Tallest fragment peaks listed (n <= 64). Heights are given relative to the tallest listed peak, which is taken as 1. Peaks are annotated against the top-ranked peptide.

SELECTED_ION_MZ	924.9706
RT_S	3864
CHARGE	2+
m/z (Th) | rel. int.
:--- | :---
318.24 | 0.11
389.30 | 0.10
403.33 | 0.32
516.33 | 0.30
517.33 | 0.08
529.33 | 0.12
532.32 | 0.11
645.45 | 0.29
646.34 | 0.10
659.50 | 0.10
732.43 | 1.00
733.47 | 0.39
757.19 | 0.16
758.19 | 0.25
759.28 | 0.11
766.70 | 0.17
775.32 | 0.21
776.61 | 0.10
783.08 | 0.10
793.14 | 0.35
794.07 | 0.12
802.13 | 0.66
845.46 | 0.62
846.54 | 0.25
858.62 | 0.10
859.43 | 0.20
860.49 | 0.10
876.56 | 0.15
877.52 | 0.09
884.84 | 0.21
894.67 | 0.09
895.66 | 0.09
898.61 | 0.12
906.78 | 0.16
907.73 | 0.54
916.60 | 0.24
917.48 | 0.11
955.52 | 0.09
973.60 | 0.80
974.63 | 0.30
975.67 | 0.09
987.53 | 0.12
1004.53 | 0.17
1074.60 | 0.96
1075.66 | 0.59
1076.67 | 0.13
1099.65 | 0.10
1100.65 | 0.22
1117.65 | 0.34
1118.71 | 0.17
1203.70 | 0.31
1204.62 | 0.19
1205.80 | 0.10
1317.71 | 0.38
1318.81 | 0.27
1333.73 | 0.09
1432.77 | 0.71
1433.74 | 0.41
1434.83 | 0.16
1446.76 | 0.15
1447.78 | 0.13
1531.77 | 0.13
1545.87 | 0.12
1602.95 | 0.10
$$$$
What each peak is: y3 = 403.33, y4 = 516.33, y5 = 645.45, y6 = 732.43, y7 = 845.46, y8 = 916.60, y9 = 973.60, y10 = 1074.60, y11 = 1203.70, y12 = 1317.71, y12++ = 659.50, y13 = 1432.77, y14 = 1531.77, y14++ = 766.70, y15 = 1602.95, y15++ = 802.13, b3 = 318.24, b5 = 532.32, b6 = 646.34, b7 = 775.32, b8 = 876.56, b10 = 1004.53, b11 = 1117.65, b13 = 1333.73, b14 = 1446.76, b15 = 1545.87, y15-H2O++ = 793.14, b8-NH3 = 859.43, b10-NH3 = 987.53, b11-H2O = 1099.65, b11-NH3 = 1100.65, a4 = 389.30, y4 isotope = 517.33, y6 isotope = 733.47, y7 isotope = 846.54, b8-NH3 isotope = 860.49, b8 isotope = 877.52, y8 isotope = 917.48, y9 isotope = 974.63, y10 isotope = 1075.66, b11 isotope = 1118.71, y12 isotope = 1318.81, y13 isotope = 1433.74, b14 isotope = 1447.78
Best match: FVAVDNETGALSEIVER
Probability: 0.99
Alternative assignments: none
PTMs: none; Elemental formula: C80H129N21O29; Explained intensity: 81%; Bonds covered: 14 of 16; Residues the ladder does not order: F1-V2, E16-R17

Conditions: Sample conditions: medium: YCFA medium. Enzyme used for proteolysis: trypsin. Frag. method: CID. Fragment tolerance: 0.5 m/z.